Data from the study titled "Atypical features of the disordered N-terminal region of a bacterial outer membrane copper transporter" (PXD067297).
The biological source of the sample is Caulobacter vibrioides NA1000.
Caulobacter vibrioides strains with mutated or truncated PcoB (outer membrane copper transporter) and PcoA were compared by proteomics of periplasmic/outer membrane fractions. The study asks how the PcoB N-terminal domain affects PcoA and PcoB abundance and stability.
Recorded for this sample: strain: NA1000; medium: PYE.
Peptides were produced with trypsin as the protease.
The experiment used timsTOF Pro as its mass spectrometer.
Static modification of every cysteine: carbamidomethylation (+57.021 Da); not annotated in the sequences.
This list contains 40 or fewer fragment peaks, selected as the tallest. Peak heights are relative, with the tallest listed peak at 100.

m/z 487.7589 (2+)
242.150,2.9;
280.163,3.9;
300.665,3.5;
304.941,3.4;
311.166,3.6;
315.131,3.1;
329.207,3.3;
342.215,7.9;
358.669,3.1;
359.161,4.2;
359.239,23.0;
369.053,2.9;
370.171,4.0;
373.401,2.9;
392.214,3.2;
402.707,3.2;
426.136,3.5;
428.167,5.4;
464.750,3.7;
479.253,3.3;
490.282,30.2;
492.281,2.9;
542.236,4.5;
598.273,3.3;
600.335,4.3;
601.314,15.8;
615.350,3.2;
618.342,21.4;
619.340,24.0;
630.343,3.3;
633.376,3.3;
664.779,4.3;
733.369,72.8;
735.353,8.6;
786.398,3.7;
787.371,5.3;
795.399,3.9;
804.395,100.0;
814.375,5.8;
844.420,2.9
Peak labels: y3 +ALR (359.24) | y4 +M (490.28) | y5 +Q (618.34) | y6 +D (733.37) | y7^2+ +A (402.71) | b3 +GLA (242.15) | y3-NH3 (342.22) | y5-NH3 (601.31) | y7-H2O (786.40) | b6-H2O (598.27) | internal ADQ (315.13)
Likeliest peptide: GLADQMALR, 0.99
Monoisotopic mass: 973.5015 Da; Intensity explained: 45%; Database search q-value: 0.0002; Source protein: Cobaltochelatase subunit CobT (CCNA_00708, A0A0H3C7M1); Species: Caulobacter vibrioides; Residues whose order the peaks leave open: G1-L2, A7-R9